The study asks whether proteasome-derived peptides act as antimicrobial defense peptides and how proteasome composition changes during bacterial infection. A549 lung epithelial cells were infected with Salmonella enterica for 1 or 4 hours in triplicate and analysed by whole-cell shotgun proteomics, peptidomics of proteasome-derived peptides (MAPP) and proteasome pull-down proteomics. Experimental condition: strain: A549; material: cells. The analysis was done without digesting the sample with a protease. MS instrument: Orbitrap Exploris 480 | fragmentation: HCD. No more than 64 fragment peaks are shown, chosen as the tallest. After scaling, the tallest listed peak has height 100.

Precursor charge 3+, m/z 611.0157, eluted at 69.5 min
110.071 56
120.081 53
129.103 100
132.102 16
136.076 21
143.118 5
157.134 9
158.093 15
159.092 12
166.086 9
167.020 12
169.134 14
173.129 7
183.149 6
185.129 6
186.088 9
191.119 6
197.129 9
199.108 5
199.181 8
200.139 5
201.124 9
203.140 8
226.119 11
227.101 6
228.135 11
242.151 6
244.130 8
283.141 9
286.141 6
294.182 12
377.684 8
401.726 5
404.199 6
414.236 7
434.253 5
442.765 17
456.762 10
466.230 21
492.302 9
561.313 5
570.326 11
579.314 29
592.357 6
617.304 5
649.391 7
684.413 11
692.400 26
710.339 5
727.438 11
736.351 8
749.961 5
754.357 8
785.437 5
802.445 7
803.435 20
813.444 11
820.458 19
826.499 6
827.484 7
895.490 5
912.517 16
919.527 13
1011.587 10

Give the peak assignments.
166.086: y1, 294.182: y2, 466.230: y4, 579.314: y5, 692.400: y6, 820.458: y7, 919.527: y8, 186.088: b2, 813.444: b7, 912.517: b8, 456.762: b8²⁺, 1011.587: b9, 570.326: b10²⁺, 802.445: y7-H2O, 803.435: y7-NH3, 401.726: y7-H2O²⁺, 895.490: b8-NH3, 158.093: a2, 286.141: internal LGD, 414.236: internal LGDK, 120.081: immonium F

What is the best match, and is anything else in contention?
NAKKLEEVVQILGDKF (confident)

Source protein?
Inosine triphosphate pyrophosphatase (ITPA, Q9BY32, Homo sapiens), residues 16 to 31.

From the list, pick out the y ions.
y1, y2, y4, y5, y6, y7 and y8.